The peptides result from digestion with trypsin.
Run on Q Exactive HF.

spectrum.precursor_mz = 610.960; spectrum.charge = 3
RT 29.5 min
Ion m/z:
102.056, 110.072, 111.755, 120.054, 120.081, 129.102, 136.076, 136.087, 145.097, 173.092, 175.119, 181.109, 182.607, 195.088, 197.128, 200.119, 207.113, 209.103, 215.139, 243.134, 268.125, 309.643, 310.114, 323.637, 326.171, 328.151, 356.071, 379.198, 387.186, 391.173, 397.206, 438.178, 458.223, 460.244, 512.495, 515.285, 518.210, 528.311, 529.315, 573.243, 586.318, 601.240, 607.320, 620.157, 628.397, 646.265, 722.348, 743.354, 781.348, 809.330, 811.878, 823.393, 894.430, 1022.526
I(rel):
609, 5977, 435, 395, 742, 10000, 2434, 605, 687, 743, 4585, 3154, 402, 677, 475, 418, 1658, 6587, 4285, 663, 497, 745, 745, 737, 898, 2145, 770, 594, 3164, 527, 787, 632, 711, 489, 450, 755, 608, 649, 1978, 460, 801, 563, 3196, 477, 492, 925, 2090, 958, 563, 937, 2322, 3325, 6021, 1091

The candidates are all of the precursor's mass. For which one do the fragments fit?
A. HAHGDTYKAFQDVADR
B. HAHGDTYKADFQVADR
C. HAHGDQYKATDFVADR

Selected: C, HAHGDQYKATDFVADR.

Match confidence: good
Identified fragments:
| m/z | ion |
|---|---|
| 110.07 | H immonium |
| 120.08 | F immonium |
| 136.08 | Y immonium |
| 145.10 | internal AT-CO |
| 173.09 | internal AT |
| 175.12 | y(1) |
| 181.11 | a(2) |
| 195.09 | internal HG |
| 209.10 | b(2) |
| 310.11 | internal HGD |
| 323.64 | b(6)++ |
| 328.15 | b(3)-H2O |
| 460.24 | y(4) |
| 518.21 | b(5) |
| 607.32 | y(5) |
| 646.27 | b(6) |
| 722.35 | y(6) |
| 743.35 | y(13)++ |
| 809.33 | b(7) |
| 811.88 | y(14)++ |
| 823.39 | y(7) |
| 894.43 | y(8) |
| 1022.53 | y(9) |